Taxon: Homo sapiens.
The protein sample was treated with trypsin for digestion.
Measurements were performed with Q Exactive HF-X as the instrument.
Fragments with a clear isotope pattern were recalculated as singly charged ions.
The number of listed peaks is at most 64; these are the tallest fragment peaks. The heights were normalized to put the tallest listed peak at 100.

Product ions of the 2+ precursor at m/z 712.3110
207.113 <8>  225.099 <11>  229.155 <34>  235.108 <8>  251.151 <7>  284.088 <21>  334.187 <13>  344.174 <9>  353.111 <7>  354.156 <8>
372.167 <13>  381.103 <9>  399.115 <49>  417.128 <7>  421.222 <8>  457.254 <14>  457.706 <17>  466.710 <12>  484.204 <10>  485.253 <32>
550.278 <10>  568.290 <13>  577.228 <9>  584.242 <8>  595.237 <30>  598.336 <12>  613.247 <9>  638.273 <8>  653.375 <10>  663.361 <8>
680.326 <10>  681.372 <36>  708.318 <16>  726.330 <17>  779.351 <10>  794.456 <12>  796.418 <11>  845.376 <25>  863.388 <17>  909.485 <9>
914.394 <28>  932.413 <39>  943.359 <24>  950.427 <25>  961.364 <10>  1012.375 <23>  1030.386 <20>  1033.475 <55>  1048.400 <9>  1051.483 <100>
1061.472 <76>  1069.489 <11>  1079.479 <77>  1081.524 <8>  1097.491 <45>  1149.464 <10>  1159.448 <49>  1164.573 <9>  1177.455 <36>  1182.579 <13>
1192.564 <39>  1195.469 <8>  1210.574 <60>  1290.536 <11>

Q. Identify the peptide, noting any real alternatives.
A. EGDDLT(ph)LHSFLP [99%]

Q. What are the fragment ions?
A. y2 at 229.155, b3-H2O at 284.088, internal HSF-H2O at 354.156, internal HSF at 372.167, b4-H2O at 399.115, b4 at 417.128, internal LHSF at 485.253, b6-H3PO4 at 613.247, b7-H3PO4 at 726.330, b8-H3PO4 at 863.388, b8-H2O at 943.359, b9-H3PO4 at 950.427, b8 at 961.364, b9-H2O at 1030.386, b9 at 1048.400, b10-H3PO4 at 1097.491, b10-H2O at 1177.455, b10 at 1195.469, b11-H3PO4 at 1210.574, b11-H2O at 1290.536

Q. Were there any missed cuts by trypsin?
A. The peptide contains none.

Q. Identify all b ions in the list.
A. b4, b8, b9 and b10.